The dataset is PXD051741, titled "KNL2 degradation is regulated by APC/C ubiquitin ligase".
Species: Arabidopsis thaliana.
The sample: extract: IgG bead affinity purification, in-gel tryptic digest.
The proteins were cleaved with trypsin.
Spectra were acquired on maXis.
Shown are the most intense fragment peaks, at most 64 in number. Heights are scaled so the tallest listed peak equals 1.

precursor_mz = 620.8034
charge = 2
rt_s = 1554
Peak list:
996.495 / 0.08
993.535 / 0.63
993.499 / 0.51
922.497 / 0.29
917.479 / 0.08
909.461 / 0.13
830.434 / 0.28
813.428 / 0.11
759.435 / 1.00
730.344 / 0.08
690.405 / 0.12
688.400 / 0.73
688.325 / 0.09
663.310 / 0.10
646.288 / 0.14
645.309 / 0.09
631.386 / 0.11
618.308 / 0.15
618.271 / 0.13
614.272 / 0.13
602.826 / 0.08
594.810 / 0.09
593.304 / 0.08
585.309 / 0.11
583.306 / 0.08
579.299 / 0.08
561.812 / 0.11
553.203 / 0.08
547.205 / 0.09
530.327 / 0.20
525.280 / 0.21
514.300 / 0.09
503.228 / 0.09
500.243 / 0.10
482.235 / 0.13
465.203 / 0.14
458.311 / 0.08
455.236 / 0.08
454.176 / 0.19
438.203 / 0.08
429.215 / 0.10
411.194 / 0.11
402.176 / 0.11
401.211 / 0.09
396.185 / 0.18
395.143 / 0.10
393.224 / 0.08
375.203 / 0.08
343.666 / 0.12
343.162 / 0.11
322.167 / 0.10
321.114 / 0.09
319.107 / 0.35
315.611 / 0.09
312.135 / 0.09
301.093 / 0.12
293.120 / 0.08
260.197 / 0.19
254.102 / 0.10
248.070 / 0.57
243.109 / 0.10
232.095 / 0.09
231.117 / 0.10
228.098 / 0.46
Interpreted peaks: y2 = 260.197, y5 = 530.327, y7 = 688.400, y8 = 759.435, y9 = 922.497, y10 = 993.535, b2 = 248.070, b3 = 319.107, b5 = 553.203, b3-H2O = 301.093
Best match: SC[Carbamidomethyl]AYAGTGNVLK - secure
Theoretical neutral mass: 1239.5918 Da
Backbone bonds with an ion: 6 of 11
Observed mass: 1239.592 Da
Order not shown by the fragments: S1-C2, G6-T7, G8-V10, L11-K12